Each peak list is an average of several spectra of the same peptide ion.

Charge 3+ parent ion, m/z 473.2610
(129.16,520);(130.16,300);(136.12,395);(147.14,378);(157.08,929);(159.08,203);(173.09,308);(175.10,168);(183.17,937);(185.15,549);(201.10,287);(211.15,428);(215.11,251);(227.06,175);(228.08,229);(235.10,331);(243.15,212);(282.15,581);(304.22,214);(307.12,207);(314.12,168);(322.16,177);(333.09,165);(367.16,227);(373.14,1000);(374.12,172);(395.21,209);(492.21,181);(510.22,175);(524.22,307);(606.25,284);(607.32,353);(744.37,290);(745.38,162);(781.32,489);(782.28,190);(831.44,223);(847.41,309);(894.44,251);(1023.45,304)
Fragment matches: 129.16 y_1-18; 147.14 y_1; 183.17 a_2; 211.15 b_2; 282.15 b_3; 304.22 y_5^2; 373.14 y_3; 374.12 y_3+i; 395.21 b_4; 492.21 y_4-18; 510.22 y_4; 524.22 b_5; 607.32 y_5; 781.32 y_7; 782.28 y_7+i; 894.44 y_8; 1023.45 y_9
Peptide call: PLAIELSSPHPEK 99%
PTMs: none
Monoisotopic mass: 1416.7613 Da
Share of listed intensity explained: 51%
Bonds covered: 9 of 12
Order not fixed by the main ion series: P1-L2, P11-E12

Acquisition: The analysed material came from Zea mays. Frag. method: HCD. Expect fragment mass errors of up to 0.5 m/z.